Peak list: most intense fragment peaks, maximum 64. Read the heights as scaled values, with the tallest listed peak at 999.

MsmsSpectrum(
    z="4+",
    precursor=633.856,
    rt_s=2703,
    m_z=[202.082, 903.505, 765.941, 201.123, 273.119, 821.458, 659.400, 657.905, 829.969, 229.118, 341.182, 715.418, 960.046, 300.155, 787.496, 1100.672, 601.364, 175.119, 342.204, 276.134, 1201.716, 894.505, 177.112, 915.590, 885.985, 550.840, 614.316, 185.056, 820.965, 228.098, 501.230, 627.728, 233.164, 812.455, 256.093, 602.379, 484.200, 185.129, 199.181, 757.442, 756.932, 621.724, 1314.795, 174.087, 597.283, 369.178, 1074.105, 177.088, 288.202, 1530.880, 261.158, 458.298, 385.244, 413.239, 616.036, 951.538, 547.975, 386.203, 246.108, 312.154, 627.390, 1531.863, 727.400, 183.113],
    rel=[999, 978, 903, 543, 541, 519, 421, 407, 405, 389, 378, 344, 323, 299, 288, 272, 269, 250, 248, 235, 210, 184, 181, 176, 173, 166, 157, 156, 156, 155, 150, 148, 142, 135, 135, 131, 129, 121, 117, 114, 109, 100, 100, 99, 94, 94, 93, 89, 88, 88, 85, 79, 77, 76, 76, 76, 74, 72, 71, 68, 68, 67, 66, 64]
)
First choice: SNALDIIFQTDLTGQKKGWKLR
Match probability: 0.99
Modifications: none
Formula: C114H186N32O33
Share of listed intensity explained: 85%
Cleavages seen: 18 of 21
From protein: Complement C1s subcomponent (C1S, P09871)
Position in protein: 265-286
Order taken from the database: S1-N2, G14-Q15, W19-K20
Ion assignments: 175.119: y(1), 288.202: y(2), 602.379: y(4), 659.400: y(5), 787.496: y(6), 915.590: y(7), 458.298: y(7)++, 1100.672: y(9), 550.840: y(9)++, 1201.716: y(10), 601.364: y(10)++, 1314.795: y(11), 657.905: y(11)++, 715.418: y(12)++, 1530.880: y(13), 765.941: y(13)++, 829.969: y(14)++, 903.505: y(15)++, 960.046: y(16)++, 1074.105: y(18)++, 202.082: b(2), 273.119: b(3), 386.203: b(4), 501.230: b(5), 614.316: b(6), 727.400: b(7), 756.932: y(13)-H2O++, 820.965: y(14)-H2O++, 821.458: y(14)-NH3++, 894.505: y(15)-H2O++, 951.538: y(16)-NH3++, 185.056: b(2)-NH3, 256.093: b(3)-NH3, 369.178: b(4)-NH3, 484.200: b(5)-NH3, 597.283: b(6)-NH3, 174.087: a(2), 185.129: int. AL, 201.123: int. LD-CO, 229.118: int. LD, 233.164: int. IF-CO, 261.158: int. IF, 276.134: int. FQ, 300.155: int. ALD, 342.204: int. LDI, 413.239: int. ALDI

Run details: organism=Homo sapiens. Sample details: strain: primary adipose-derived stem cells; medium: StemPro E8 serum- and albumin-free medium; time: 24 h preconditioning; method: nanoUPLC C18 reversed phase, Q Exactive Plus, positive mode, label-free. Protease for the digest: trypsin. Fragmentation was carried out by HCD.